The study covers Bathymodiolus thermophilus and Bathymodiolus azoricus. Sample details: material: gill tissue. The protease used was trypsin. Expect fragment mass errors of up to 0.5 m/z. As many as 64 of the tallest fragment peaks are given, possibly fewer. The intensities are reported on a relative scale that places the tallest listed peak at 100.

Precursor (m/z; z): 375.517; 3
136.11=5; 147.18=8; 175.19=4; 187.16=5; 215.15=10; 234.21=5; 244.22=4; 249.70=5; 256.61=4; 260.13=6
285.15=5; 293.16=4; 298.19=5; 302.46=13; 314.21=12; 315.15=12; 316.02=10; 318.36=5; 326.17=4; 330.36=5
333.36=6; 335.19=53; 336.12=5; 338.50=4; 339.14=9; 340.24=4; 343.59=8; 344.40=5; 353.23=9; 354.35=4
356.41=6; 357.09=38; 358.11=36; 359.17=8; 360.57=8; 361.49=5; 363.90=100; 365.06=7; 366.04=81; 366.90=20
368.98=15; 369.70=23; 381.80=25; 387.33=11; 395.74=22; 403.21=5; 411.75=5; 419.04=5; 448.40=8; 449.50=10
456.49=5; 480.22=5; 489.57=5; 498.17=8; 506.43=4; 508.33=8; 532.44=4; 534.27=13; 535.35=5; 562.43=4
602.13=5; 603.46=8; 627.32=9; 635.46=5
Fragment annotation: 136.11 imm. Y; 147.18 y1; 234.21 y2; 285.15 b2; 314.21 b5²⁺; 335.19 y3; 363.90 y6²⁺; 369.70 precursor-H2O³⁺; 395.74 b6²⁺; 498.17 y4; 627.32 b5
Hits:
- FHLNDYTSK: high
Mods: none
Theoretical neutral mass: 1123.5298 Da
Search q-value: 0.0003
Neutral mass: 1123.529 Da